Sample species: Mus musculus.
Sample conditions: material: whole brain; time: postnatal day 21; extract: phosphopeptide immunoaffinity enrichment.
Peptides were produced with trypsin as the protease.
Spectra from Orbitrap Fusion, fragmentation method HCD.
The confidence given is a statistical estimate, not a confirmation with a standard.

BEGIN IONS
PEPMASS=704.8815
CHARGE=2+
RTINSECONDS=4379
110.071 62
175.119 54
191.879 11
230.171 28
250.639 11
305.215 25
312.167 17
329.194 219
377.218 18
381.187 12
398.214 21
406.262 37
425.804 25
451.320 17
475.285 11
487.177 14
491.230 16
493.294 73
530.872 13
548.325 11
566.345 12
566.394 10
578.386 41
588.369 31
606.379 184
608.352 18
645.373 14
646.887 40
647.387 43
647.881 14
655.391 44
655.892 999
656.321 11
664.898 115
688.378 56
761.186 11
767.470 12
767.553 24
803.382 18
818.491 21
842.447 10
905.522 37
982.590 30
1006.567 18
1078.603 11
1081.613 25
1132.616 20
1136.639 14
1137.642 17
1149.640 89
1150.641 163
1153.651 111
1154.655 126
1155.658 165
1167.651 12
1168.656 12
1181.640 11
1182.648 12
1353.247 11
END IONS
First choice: (tmtpro)-TSLPPIS(ph)PGR (prob. 0.99)
Calculated monoisotopic mass: 1407.7448 Da; Error: +2.6 ppm; Matched intensity: 55%; Bonds covered: 5 of 9; Protein: Disks large homolog 2 (Dlg2, Q91XM9); Neutral mass: 1407.748 Da
Fragment matches:
175.119  y1
305.215  intact tag
312.167  y3-NH3
329.194  y3
398.214  y4-H3PO4
406.262  b1
475.285  b2-H2O
493.294  b2
578.386  a3
588.369  b3-H2O
606.379  b3
608.352  y6-H3PO4
655.892  parent-H3PO4²⁺
803.382  y7
818.491  y8-H3PO4
905.522  y9-H3PO4
982.590  b7-H3PO4